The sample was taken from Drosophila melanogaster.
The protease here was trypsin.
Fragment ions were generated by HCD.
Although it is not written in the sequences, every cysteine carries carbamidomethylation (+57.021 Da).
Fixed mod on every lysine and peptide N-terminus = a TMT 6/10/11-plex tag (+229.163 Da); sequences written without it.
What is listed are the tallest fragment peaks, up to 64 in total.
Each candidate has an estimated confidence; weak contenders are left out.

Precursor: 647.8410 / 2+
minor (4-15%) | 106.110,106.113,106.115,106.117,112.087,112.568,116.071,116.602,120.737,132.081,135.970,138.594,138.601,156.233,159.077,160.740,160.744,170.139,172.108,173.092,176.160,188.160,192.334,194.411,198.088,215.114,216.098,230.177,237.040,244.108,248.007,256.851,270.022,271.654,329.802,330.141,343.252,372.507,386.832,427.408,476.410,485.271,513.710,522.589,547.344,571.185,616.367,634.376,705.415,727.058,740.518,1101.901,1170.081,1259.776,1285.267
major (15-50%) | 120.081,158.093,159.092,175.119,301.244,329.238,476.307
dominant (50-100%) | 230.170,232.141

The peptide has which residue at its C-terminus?
Arginine, i.e. R.

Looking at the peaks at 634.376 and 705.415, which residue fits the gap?
Measured gap 71.039 versus residue mass 71.037: a match to alanine (A).

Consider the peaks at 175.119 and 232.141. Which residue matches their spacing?
That is a gap of 57.022, so it matches glycine (G) (residue mass 57.021).

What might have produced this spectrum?
VFASAGWDGR
Probability correct: 99%

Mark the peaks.
R-NH3 immonium (112.09); F immonium (120.08); y1-NH3 (158.09); int AS (159.08); W immonium (159.09); y1 (175.12); int SAG-H2O (198.09); y2-NH3 (215.11); int SAG (216.10); intact tag (230.17); y2 (232.14); int GW (244.11); a1 (301.24); b1 (329.24); y3-NH3 (330.14); b2 (476.31); b3 (547.34); b4-H2O (616.37); b4 (634.38); b5 (705.42)

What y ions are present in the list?
y1 and y2.

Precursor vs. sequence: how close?
Calculation gives m/z 647.8407, hence an error of +0.4 ppm.